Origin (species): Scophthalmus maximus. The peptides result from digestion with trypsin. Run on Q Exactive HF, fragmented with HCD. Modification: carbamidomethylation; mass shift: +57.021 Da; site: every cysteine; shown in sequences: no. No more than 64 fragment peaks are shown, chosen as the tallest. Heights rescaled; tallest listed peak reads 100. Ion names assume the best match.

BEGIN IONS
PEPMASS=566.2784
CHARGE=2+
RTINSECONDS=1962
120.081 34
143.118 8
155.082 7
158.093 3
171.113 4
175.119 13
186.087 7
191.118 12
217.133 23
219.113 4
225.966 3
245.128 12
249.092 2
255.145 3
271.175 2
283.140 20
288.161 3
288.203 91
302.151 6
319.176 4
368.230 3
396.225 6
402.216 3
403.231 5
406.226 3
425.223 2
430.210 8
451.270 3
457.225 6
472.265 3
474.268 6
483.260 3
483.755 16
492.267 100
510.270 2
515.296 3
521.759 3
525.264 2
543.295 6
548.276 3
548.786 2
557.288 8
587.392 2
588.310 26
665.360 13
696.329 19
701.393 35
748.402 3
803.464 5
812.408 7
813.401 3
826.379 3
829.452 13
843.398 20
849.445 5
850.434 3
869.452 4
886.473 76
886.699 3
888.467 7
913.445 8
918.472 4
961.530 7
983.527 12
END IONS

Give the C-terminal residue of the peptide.
The residue is arginine (R).

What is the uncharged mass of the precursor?
The calculation (m/z − 1.00728) × 2 returns 1130.542 Da.

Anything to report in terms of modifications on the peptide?
Yes, the peptide carries oxidation on M4.

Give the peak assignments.
175.119 = y1 +R | 288.203 = y2 +L | 451.270 = y3 +Y | 665.360 = y5 +VD | 812.408 = y6 +M[Oxidation] | 913.445 = y7 +T | 457.225 = y7^2+ | 219.113 = b2 +AF | 158.093 = y1-17 | 271.175 = y2-17 | 548.276 = y4-18 | 748.402 = y6-64 | 849.445 = y7-64 | 521.759 = y8-18^2+ | 302.151 = b3-18 | 191.118 = a2 | 120.081 = immonium F

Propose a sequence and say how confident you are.
AFTM[Oxidation]VDYLR, probability 99%

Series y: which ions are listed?
y1, y2, y3, y5, y6 and y7.

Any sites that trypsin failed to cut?
None were missed.